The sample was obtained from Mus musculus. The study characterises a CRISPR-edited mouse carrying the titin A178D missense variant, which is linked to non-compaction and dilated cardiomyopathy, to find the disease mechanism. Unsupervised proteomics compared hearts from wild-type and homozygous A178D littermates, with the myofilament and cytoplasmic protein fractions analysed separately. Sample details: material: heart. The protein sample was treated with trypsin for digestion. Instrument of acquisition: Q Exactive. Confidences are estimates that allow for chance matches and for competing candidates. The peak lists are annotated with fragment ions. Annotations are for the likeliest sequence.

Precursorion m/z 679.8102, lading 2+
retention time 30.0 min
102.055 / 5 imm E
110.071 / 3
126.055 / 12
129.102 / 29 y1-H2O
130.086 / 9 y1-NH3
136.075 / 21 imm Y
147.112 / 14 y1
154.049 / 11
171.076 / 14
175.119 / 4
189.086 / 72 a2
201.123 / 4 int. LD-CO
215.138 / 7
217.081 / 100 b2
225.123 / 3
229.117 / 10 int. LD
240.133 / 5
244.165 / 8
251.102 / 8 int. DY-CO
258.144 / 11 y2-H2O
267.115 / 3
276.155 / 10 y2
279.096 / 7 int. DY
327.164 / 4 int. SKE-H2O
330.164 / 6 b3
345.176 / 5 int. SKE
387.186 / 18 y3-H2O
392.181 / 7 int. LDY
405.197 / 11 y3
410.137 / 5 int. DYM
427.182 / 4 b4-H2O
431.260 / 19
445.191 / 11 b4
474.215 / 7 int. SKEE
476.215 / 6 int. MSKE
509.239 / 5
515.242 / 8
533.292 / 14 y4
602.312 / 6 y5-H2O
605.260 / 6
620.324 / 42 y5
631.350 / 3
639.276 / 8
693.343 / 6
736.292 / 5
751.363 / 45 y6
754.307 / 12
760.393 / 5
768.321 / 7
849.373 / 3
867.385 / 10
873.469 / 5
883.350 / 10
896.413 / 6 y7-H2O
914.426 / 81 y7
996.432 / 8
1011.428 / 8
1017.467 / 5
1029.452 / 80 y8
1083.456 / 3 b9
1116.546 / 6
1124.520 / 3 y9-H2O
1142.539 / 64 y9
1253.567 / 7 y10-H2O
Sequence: SELDYMSKEEK
Estimated confidence: 0.99
Formula: C57H91N13O23S | Calculated monoisotopic mass: 1357.6071 Da | Error: -1.0 ppm | Share of listed intensity explained: 78% | Backbone bonds with an ion: 9 of 10 | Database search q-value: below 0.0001 | Protein: Titin (Ttn, A2ASS6) | Taxon: Mus musculus | Order not fixed by the main ion series: S1-E2